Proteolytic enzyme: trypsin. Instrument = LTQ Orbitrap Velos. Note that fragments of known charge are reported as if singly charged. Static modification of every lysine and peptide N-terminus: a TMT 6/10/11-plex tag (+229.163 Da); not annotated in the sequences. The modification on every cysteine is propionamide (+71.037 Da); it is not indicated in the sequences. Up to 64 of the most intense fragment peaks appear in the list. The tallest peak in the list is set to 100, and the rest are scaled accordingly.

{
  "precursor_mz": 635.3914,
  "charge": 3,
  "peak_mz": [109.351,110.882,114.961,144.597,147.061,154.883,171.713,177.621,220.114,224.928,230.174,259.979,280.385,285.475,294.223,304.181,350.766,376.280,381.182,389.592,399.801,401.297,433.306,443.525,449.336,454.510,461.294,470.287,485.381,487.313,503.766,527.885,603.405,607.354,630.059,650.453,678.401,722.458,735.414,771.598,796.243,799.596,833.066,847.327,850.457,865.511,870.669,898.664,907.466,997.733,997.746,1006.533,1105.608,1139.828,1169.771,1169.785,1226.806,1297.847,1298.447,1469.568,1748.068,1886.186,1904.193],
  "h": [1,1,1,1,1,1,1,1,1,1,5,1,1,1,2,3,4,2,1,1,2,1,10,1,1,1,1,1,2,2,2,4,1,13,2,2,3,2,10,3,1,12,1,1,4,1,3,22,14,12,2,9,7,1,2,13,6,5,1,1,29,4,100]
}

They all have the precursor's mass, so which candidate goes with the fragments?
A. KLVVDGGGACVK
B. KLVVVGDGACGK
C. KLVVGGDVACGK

Answer B: KLVVVGDGACGK. b and y ions with a match: 8 for A, 15 for B and 12 for C.

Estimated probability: 99%
Peak annotations: 230.174 is tag ion, 294.223 is b1^2+, 304.181 is y3^2+, 350.766 is b2^2+, 376.280 is y1, 433.306 is y2, 503.766 is y8^2+, 527.885 is b6^2+, 607.354 is y3, 735.414 is y5, 771.598 is a3, 799.596 is b3, 870.669 is a4, 898.664 is b4, 907.466 is y7, 997.733 is b5, 1006.533 is y8, 1105.608 is y9, 1169.785 is b7, 1226.806 is b8, 1297.847 is b9, 1904.193 is precursor